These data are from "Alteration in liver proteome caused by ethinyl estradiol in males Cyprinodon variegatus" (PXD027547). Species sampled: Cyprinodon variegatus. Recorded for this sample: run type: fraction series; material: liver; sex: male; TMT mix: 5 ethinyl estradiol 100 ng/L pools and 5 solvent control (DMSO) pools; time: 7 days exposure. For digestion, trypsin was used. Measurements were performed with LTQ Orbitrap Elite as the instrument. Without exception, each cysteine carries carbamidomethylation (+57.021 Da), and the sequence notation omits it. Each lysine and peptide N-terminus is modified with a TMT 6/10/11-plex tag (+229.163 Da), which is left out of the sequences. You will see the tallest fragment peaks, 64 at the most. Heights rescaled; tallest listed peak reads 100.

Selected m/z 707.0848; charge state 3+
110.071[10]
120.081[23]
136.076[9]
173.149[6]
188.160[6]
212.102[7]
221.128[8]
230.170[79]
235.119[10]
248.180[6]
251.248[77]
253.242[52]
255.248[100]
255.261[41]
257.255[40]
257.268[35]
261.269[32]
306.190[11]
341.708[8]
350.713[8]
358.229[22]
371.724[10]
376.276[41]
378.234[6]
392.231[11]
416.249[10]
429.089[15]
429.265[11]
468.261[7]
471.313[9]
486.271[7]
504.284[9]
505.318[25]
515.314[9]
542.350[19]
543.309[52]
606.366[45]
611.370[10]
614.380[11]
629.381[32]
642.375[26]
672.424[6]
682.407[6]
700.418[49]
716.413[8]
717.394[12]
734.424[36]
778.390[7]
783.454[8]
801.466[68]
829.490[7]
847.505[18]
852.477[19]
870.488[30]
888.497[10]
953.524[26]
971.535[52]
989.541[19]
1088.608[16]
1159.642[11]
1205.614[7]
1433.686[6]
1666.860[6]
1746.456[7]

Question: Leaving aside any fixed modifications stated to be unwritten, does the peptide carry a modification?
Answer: No, none to report.

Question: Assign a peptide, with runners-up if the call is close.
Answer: {"QLASATSTVAILQTEK": 0.99}

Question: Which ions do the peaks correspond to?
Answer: 376.276 (y1); 505.318 (y2); 606.366 (y3); 734.424 (y4); 847.505 (y5); 358.229 (b1); 471.313 (b2); 542.350 (b3); 629.381 (b4); 700.418 (b5); 801.466 (b6); 888.497 (b7); 989.541 (b8); 1088.608 (b9); 1159.642 (b10); 716.413 (y4-H2O); 717.394 (y4-NH3); 829.490 (y5-H2O); 611.370 (b4-H2O); 682.407 (b5-H2O); 783.454 (b6-H2O); 870.488 (b7-H2O); 971.535 (b8-H2O); 672.424 (a5); 230.170 (intact tag)

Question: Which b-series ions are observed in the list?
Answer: b1, b2, b3, b4, b5, b6, b7, b8, b9 and b10.

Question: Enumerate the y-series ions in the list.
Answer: y1, y2, y3, y4 and y5.

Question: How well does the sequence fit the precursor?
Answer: Calc. m/z 707.0840, error +1.1 ppm.